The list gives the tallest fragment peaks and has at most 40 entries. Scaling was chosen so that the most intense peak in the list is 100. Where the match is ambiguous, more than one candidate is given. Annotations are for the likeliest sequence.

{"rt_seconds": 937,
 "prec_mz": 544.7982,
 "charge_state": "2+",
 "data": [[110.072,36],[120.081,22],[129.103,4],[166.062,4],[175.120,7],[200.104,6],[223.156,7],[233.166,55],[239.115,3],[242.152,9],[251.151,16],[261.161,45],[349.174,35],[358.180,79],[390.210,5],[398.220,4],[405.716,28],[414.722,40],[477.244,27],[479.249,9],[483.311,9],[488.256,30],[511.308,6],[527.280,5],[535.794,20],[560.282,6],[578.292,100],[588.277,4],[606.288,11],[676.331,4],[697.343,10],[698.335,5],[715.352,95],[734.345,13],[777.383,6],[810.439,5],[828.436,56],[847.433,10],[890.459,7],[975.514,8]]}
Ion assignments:
mz,ion
110.072,immonium H
120.081,immonium F
175.120,y1
223.156,LH-CO internal
233.166,a2
239.115,HT internal
251.151,LH internal
261.161,b2
349.174,y6-H2O²⁺
358.180,y6²⁺
390.210,y3
398.220,FLH internal
405.716,y7-H2O²⁺
414.722,y7²⁺
477.244,y4
479.249,y8-H2O²⁺
483.311,a4
488.256,y8²⁺
511.308,b4
535.794,precursor-H2O²⁺
560.282,y5-H2O
578.292,y5
697.343,y6-H2O
715.352,y6
828.436,y7
975.514,y8
Call: LFLHTSNTR - near certain
Elemental formula: C48H77N15O14 | Calculated monoisotopic mass: 1087.5774 Da | Precursor error: +4.0 ppm | Backbone bonds with an ion: 7 of 8 | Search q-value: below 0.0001 | Protein match: L-aspartate oxidase (nadB, A0A4P6HL14) | Residues the ladder does not order: N7-T8

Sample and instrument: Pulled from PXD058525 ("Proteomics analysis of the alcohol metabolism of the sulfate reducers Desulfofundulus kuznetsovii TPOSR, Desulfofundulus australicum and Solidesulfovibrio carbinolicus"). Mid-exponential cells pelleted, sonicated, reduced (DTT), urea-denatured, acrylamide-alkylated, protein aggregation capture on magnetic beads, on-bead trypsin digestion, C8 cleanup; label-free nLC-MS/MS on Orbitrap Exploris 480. Sample conditions: material: cells; genotype: wild type; treatment: electron donor: methanol; dose: 20 mM; medium: sulfate basal medium with cobalt and vitamin B12; time: mid-exponential phase. The proteins underwent trypsin digestion. Instrument and fragmentation method: Orbitrap Exploris 480, HCD.